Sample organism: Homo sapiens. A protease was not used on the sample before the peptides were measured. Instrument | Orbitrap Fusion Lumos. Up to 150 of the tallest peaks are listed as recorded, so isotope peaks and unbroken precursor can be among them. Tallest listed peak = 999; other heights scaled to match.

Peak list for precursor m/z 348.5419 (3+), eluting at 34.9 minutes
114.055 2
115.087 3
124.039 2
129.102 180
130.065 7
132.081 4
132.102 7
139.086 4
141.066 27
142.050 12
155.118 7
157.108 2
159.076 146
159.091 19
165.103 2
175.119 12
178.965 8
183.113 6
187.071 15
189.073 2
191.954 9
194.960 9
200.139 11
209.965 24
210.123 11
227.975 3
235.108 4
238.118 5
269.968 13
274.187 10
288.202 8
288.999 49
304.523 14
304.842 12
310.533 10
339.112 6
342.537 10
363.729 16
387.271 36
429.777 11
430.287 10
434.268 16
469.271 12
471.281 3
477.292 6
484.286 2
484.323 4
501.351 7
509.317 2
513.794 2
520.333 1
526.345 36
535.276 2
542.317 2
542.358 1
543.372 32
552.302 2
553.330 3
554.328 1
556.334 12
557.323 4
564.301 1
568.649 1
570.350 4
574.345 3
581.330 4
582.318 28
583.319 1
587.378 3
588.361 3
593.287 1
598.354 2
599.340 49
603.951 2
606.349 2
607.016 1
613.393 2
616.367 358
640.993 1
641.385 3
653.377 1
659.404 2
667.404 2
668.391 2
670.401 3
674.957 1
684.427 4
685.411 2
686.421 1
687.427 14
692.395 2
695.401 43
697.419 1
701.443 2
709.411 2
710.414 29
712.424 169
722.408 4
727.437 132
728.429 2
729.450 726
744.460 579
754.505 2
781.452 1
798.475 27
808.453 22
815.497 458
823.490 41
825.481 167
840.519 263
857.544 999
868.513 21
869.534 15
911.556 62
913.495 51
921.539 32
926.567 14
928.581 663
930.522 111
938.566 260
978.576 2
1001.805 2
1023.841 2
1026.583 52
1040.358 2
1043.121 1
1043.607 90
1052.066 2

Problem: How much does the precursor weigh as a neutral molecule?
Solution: Neutral mass: 1042.604 Da; formula: (m/z − 1.00728) × 3.

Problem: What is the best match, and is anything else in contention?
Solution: DAKWRVRL (secure, 99%)

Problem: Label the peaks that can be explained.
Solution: y1 at 132.102, a2 at 159.076, immonium W at 159.091, b2 at 187.071, int AK at 200.139, y2 at 288.202, precursor-18^3 at 342.537, y3 at 387.271, int KWR at 471.281, y4-17 at 526.345, int AKWR at 542.317, y4 at 543.372, int KWRV at 570.350, int WRVR at 598.354, y5-17 at 712.424, y5 at 729.450, y6-17 at 840.519, y6 at 857.544, y7-17 at 911.556, y7 at 928.581, precursor at 1043.607

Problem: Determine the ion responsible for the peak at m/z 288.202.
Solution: At m/z 288.202: y2, corresponding to the last 2 residues (RL), charge 1+.

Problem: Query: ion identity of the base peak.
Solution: At m/z 857.544: y6, corresponding to the last 6 residues (KWRVRL), charge 1+.

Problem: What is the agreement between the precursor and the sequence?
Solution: The mass error is +0.3 ppm, as the calculated m/z is 348.5418.

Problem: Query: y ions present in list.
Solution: y1, y2, y3, y4, y5, y6 and y7.